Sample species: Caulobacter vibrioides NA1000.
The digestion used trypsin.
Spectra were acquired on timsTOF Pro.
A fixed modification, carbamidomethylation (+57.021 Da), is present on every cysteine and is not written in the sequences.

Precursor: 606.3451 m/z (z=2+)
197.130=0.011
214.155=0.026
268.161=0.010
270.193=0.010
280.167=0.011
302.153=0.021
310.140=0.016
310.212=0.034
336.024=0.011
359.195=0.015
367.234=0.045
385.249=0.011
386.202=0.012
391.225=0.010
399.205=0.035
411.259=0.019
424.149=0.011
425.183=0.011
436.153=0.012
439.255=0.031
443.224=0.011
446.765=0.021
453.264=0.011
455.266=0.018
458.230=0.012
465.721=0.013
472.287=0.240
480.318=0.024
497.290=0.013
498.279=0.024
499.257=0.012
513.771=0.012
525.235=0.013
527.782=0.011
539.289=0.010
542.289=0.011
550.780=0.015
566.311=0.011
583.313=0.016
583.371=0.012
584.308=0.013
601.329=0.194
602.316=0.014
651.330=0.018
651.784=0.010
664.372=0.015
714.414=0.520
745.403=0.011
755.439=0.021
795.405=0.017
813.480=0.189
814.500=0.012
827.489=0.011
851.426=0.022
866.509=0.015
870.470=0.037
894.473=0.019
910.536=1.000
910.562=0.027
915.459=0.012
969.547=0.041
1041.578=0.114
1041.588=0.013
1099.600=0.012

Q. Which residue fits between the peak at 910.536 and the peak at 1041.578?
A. They sit 131.042 apart, and that matches methionine (M) (residue mass 131.040).

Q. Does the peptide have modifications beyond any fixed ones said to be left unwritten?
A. Nope.

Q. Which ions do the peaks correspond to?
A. internal PV 197.130, b3 302.153, internal PVI 310.212, b4 399.205, internal PVIE 439.255, y8-18^2 446.765, y4-17 455.266, y4 472.287, b5 498.279, y5-17 584.308, y5 601.329, y6 714.414, y7 813.480, y8 910.536, y9 1041.578

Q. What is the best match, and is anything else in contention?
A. LGMPVIEPTVR 99%

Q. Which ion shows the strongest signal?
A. The peak at m/z 910.536 belongs to y8, i.e. the last 8 residues (PVIEPTVR), charge 1+.

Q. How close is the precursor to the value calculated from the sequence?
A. A theoretical m/z of 606.3445 puts the error at +1.0 ppm.

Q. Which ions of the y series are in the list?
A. y4, y5, y6, y7, y8 and y9.

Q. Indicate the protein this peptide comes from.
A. Chemotaxis protein CheW (cheW, O87715), residues 71 to 81.